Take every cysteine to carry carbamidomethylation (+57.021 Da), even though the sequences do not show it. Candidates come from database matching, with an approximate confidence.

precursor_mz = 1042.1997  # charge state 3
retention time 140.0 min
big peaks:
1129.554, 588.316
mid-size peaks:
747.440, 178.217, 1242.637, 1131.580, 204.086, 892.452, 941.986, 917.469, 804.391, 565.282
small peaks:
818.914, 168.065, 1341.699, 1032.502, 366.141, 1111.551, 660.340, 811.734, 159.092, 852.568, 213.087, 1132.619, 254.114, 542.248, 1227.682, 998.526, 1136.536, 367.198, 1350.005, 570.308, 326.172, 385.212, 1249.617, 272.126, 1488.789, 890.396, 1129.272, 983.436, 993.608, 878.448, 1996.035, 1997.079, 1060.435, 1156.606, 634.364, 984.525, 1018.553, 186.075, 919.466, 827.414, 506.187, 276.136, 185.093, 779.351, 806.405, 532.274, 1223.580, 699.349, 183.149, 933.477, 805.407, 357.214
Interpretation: KKDVYLPSSIFQDDFVIPDISEPGTWK (highly likely)
Chemical formula: C146H218N32O44 | Error: -1.0 ppm | Intensity explained: 67% | Backbone bonds with an ion: 11 of 26 | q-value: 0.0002 | Stretches of unproven order: K1-Y5, P7-S9, I10-D14, S21-E22, P23-K27
Peak annotations:
ion	m/z
immonium W	159.092
int(PS)	185.093
int(PD)	213.087
int(PSS-H2O)	254.114
int(PSS)	272.126
int(FQ)	276.136
int(IPD)	326.172
int(LPSS)	385.212
int(FQDD)	506.187
int(PSSIF)	532.274
int(PDISE)	542.248
y(10)++	565.282
y(5)-H2O	570.308
y(5)	588.316
b(5)	634.364
int(PSSIFQ)	660.340
y(6)-H2O	699.349
b(6)	747.440
y(7)	804.391
b(14)++	818.914
b(15)++	892.452
y(8)	917.469
b(16)-NH3++	933.477
b(16)++	941.986
b(17)++	998.526
b(9)	1018.553
y(9)	1032.502
y(10)-H2O	1111.551
y(10)	1129.554
y(11)	1242.637
y(12)	1341.699
y(13)	1488.789
b(17)	1996.035

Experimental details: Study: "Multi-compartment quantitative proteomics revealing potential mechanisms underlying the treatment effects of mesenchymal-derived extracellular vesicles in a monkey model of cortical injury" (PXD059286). Species sampled: Macaca mulatta. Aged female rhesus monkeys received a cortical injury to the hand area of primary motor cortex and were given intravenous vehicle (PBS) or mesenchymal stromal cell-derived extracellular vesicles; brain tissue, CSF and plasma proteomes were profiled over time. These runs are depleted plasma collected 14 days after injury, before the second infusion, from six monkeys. Sample details: material: depleted plasma; health: cortical injury of primary motor cortex; time: 14 days after injury (before second infusion). The proteins were cleaved with trypsin. Spectra were recorded on Orbitrap Fusion Lumos using HCD fragmentation.